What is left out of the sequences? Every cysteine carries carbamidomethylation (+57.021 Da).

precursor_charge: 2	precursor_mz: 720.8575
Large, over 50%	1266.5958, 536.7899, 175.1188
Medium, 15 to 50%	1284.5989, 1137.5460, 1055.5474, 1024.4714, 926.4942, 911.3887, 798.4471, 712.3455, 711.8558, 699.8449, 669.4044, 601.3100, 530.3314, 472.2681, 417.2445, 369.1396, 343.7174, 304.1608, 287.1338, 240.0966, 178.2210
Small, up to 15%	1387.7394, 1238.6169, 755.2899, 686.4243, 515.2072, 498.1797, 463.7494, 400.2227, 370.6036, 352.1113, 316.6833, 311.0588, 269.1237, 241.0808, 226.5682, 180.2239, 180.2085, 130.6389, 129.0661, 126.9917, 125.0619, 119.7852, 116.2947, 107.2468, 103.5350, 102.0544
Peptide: [Gln->pyro-Glu]-QQEEQERLLER
Est. probability: 99%
Calculated mass: 1439.7005 Da | Error: -0.0 ppm | Intensity explained: 84% | Bonds covered: 8 of 10 | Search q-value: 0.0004 | Order taken from the database: Q1-Q2, Q5-E6
Peak identities: imm E = 102.0544 | y1 = 175.1188 | b2 = 240.0966 | y2-NH3 = 287.1338 | y2 = 304.1608 | y5 2+ = 343.7174 | b3-NH3 = 352.1113 | b3 = 369.1396 | y3-NH3 = 400.2227 | y3 = 417.2445 | y7-NH3 2+ = 463.7494 | y7 2+ = 472.2681 | b4 = 498.1797 | int. QEEQ = 515.2072 | y4 = 530.3314 | y8 2+ = 536.7899 | y9 2+ = 601.3100 | y5-NH3 = 669.4044 | y5 = 686.4243 | precursor-H2O 2+ = 711.8558 | precursor-NH3 2+ = 712.3455 | b6 = 755.2899 | y6-NH3 = 798.4471 | b7 = 911.3887 | y7-NH3 = 926.4942 | b8 = 1024.4714 | y8-NH3 = 1055.5474 | b9 = 1137.5460 | b10 = 1266.5958

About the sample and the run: Conditions of this sample: run type: standard; material: synthetic tryptic peptide pool. Fragmentation by HCD; spectra measured on Orbitrap Fusion ETD. The sample consists of synthetic peptides.